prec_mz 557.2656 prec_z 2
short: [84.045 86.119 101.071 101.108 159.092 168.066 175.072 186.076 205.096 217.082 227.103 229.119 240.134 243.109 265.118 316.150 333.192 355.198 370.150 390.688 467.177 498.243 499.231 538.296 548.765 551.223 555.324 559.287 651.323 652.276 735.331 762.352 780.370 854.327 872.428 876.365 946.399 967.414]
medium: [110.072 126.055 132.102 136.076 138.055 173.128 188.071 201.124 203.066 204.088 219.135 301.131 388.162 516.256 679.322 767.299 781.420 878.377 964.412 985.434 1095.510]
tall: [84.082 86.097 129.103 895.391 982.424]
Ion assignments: 132.102 = y(1)+, 219.135 = y(2)+, 735.331 = y(6)+, 985.434 = y(8)+, 516.256 = b(4)+, 679.322 = b(5)+, 780.370 = b(6)+, 390.688 = b(6)++, 895.391 = b(7)+, 982.424 = b(8)+, 201.124 = y(2)-H2O+, 316.150 = y(3)-H2O+, 967.414 = y(8)-H2O+, 498.243 = b(4)-H2O+, 499.231 = b(4)-NH3+, 762.352 = b(6)-H2O+, 878.377 = b(7)-NH3+, 964.412 = b(8)-H2O+, 101.108 = a(1)+, 651.323 = a(5)+, 175.072 = internal-DS-CO, 203.066 = internal-DS, 217.082 = internal-TD, 265.118 = internal-YT, 301.131 = internal-YH, 370.150 = internal-SYH-H2O, 388.162 = internal-SYH, 467.177 = internal-YTDS, 551.223 = internal-SYHY, 84.082 = immonium K-NH3, 86.097 = immonium L/I, 110.072 = immonium H, 136.076 = immonium Y
Peptide matches:
- KSYHYTDSL: 0.99
Monoisotopic mass: 1112.5138 Da | Error: +2.5 ppm | Share of listed intensity explained: 65% | Protein: Synemin (SYNM, O15061) | Location: 340-348 | Taxon: Homo sapiens | Measured neutral mass: 1112.517 Da | Stretches of unproven order: S2-Y3
Likely also present: KLNQAPEKW, charge 2, m/z 557.31; its peaks: 205.096 = y(1)+, 333.192 = y(2)+, 555.324 = b(5)+, 559.287 = y(4)+, 781.420 = b(7)+, 872.428 = y(7)+

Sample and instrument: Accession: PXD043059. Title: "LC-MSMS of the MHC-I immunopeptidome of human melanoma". Source organism: Homo sapiens. The sample: extract: MHC class I immunoprecipitated peptides. Proteolytic digestion was not part of the sample preparation. Measured on orbitrap.